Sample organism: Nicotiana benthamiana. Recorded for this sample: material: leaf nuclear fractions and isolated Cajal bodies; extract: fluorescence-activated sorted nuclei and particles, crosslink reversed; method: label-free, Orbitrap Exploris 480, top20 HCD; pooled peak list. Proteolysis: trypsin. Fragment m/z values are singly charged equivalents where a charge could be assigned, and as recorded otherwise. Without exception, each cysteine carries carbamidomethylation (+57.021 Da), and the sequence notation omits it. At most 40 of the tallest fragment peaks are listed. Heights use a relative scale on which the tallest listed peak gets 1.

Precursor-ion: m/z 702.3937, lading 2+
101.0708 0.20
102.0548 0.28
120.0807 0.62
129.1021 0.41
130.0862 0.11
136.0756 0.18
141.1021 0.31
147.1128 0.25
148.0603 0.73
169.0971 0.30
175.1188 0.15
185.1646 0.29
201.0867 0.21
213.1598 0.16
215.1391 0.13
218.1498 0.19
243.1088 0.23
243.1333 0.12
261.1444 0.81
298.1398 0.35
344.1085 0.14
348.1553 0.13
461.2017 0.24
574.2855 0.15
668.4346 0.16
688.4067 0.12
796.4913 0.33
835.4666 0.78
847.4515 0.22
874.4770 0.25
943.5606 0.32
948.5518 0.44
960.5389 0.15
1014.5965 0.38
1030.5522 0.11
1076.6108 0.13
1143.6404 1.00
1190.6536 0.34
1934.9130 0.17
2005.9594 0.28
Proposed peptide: LKLELAQFAELE
Confidence: 98%
Also possible: -
Modified residues: none
Calculated monoisotopic mass: 1402.7708 Da
Mass error: +1.5 ppm
Bonds covered: 6 of 11
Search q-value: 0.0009
Precursor neutral mass: 1402.773 Da
Assigned peaks:
mz,ion
1143.64,b10
261.14,y2
148.06,y1
120.08,imm F
1014.60,b9
796.49,b7
943.56,b8
102.05,imm E
101.07,imm Q
668.43,b6
348.16,internal-FAE
243.13,y2-H2O